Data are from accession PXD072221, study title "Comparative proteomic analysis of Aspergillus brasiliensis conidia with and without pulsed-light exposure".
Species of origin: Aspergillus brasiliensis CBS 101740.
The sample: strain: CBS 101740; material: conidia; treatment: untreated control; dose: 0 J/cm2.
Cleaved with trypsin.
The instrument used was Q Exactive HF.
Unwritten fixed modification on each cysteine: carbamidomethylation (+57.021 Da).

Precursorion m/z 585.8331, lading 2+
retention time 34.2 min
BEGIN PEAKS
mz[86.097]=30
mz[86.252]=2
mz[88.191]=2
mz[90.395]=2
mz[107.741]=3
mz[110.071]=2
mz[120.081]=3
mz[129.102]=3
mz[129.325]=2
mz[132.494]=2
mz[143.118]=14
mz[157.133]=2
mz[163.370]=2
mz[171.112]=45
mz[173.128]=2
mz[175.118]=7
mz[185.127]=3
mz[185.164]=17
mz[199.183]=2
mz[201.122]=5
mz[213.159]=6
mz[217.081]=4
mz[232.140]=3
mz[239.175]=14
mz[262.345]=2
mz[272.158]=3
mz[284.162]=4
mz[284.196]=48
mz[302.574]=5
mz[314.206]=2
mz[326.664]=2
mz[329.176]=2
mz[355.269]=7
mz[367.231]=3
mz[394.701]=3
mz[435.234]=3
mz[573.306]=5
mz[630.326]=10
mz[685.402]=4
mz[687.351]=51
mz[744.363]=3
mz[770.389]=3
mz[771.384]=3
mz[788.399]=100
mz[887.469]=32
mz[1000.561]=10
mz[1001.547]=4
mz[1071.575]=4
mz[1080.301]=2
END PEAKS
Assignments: y1 +R 175.118; y2 +G 232.140; y6 573.306; y7 +G 630.326; y8 +G 687.351; y9 +T 788.399; y9^2 394.701; y10 +V 887.469; y11 +L 1000.561; y12 +A 1071.575; b2 +VA 171.112; b3 +L 284.196; y9-18 770.389; y10-18^2 435.234; a2 143.118; int AL-28 157.133; int VT-28 173.128; int AL 185.127; int LV-28 185.164; int VT 201.122; int LV 213.159; int LVT 314.206; immonium L/I 86.097
Peptide call: VALVTGGGNGLGR - very high
PTMs: none
Elemental formula: C49H87N17O16
Monoisotopic mass: 1169.6517 Da
Intensity explained: 82%
Bonds covered: 9 of 12
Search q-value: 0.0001
Protein: Peroxisomal hydratase-dehydrogenase-epimerase (ASPBRDRAFT_36029, A0A1L9UYQ0)
Taxon: Aspergillus brasiliensis
Precursor neutral mass: 1169.652 Da